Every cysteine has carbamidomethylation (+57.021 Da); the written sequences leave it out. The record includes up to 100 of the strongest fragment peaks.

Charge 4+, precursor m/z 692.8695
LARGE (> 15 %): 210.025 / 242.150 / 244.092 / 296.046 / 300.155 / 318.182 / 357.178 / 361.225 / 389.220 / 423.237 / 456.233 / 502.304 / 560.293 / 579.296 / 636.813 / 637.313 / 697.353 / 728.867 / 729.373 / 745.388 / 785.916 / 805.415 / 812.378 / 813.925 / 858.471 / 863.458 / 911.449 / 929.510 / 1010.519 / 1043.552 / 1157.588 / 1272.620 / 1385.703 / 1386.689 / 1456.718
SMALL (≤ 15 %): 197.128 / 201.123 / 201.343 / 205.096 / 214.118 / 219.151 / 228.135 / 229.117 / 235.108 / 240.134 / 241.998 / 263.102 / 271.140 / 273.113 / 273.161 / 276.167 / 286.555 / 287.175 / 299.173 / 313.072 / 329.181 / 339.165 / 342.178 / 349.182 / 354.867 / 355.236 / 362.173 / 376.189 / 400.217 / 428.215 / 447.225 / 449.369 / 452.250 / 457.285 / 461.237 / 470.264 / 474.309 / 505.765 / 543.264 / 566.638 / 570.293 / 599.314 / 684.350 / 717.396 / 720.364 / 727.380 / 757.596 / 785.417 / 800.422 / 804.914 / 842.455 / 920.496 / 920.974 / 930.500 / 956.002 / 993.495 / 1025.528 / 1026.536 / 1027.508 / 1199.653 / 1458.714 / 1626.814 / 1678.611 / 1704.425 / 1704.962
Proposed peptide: ALGFLGGELANVGLALDFVVDHHFTR
Probability: 99%
Mods: none
Elemental formula: C128H194N34O35
Error: +1.6 ppm
Bonds covered: 20 of 25
Peak annotations: 201.123 = internal LD-CO, 205.096 = internal GF, 214.118 = internal NV, 228.135 = internal LGG, 229.117 = internal LD, 235.108 = internal DF-CO, 242.150 = b(3), 244.092 = internal GGE, 263.102 = internal DF, 271.140 = internal NVG, 276.167 = y(2), 299.173 = internal LAN, 300.155 = internal GEL, 318.182 = internal LGF, 342.178 = internal ANVG, 349.182 = y(5)²⁺, 355.236 = internal GLAL, 357.178 = internal LGGE, 361.225 = a(4), 362.173 = internal DFV, 376.189 = internal LDF, 389.220 = b(4), 423.237 = y(3), 428.215 = internal ELAN, 447.225 = y(7)-H2O²⁺, 456.233 = y(7)²⁺, 461.237 = internal DFVV, 474.309 = a(5), 502.304 = b(5), 505.765 = y(8)²⁺, 543.264 = y(4)-NH3, 560.293 = y(4), 570.293 = y(9)-H2O²⁺, 579.296 = y(9)²⁺, 636.813 = y(10)²⁺, 637.313 = y(10)²⁺ isotope, 684.350 = y(11)-H2O²⁺, 697.353 = y(5), 717.396 = a(8), 720.364 = y(12)-NH3²⁺, 727.380 = b(8)-H2O, 728.867 = y(12)²⁺, 729.373 = y(12)²⁺ isotope, 745.388 = b(8), 785.417 = y(13)²⁺, 804.914 = y(14)-H2O²⁺, 805.415 = y(14)-NH3²⁺, 812.378 = y(6), 813.925 = y(14)²⁺, 858.471 = b(9), 863.458 = y(15)²⁺, 911.449 = y(7), 920.496 = y(16)²⁺, 929.510 = b(10), 956.002 = y(17)²⁺, 993.495 = y(8)-NH3, 1010.519 = y(8), 1025.528 = b(11)-H2O, 1026.536 = b(11)-NH3, 1043.552 = b(11), 1157.588 = y(9), 1199.653 = b(13), 1272.620 = y(10), 1385.703 = y(11), 1456.718 = y(12), 1626.814 = y(14)

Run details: The sample comes from Sus scrofa domesticus. Recorded for this sample: material: decellularized heart extracellular matrix hydrogel. Enzyme: trypsin. Fragmentation was carried out by HCD, with Q Exactive HF as the instrument.